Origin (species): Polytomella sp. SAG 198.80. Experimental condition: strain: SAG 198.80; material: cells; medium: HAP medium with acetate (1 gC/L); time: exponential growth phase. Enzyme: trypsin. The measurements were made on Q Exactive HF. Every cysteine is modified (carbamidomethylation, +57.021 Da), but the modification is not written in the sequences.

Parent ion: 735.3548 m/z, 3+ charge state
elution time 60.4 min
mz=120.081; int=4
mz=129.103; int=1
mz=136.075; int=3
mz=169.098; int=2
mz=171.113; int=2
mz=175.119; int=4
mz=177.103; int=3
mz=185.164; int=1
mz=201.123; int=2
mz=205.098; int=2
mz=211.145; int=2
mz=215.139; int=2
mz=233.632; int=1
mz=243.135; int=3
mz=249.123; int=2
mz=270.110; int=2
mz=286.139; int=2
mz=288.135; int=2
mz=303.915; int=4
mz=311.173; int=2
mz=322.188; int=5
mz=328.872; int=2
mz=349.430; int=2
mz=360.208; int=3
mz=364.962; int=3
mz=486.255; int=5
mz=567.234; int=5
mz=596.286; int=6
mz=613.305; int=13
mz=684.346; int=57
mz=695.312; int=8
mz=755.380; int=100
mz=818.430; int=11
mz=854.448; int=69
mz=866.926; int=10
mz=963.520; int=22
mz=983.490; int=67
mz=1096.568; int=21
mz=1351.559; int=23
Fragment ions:
  175.119 y1+
  322.188 y2+
  613.305 y4+
  684.346 y5+
  755.380 y6+
  854.448 y7+
  983.490 y8+
  1096.568 y9+
  205.098 b2+
  596.286 y4-NH3+
  288.135 b3-H2O+
  177.103 a2+
  171.113 GI internal
  201.123 IS internal
  215.139 LE-CO internal
  243.135 LE internal
  249.123 FT internal
  120.081 immonium F
  136.075 immonium Y
Peptide matches: {"GFTDANGISSSALEVAAQYFR": "90%"}
Mods: none; Monoisotopic mass: 2203.0546 Da; Mass error: -5.4 ppm; Backbone bonds with an ion: 9 of 20; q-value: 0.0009; Precursor neutral mass: 2203.043 Da; Stretches of unproven order: G1-F2, T3-A12, Q18-Y19